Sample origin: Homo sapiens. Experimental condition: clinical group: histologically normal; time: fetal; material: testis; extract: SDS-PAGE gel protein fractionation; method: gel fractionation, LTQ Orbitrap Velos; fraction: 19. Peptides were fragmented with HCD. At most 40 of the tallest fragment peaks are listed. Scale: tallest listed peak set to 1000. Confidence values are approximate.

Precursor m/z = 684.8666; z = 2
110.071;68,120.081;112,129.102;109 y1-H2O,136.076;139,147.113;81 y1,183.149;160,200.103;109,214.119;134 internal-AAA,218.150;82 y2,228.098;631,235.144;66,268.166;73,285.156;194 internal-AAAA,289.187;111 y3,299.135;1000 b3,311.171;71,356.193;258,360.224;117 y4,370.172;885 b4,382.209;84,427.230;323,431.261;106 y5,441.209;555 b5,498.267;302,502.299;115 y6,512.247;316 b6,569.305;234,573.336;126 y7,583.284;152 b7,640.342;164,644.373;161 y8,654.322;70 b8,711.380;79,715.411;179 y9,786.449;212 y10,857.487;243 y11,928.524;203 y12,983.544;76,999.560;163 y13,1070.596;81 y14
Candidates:
1. [+43.0058]-PASAAAAAAAAAAAAAK - 98%
Elemental formula: C57H97N19O20
Calculated monoisotopic mass: 1367.7157 Da
Precursor error: +2.1 ppm
Source protein: Homeobox protein HMX3 (HMX3, A6NHT5)
Location: 58-74
Species: Homo sapiens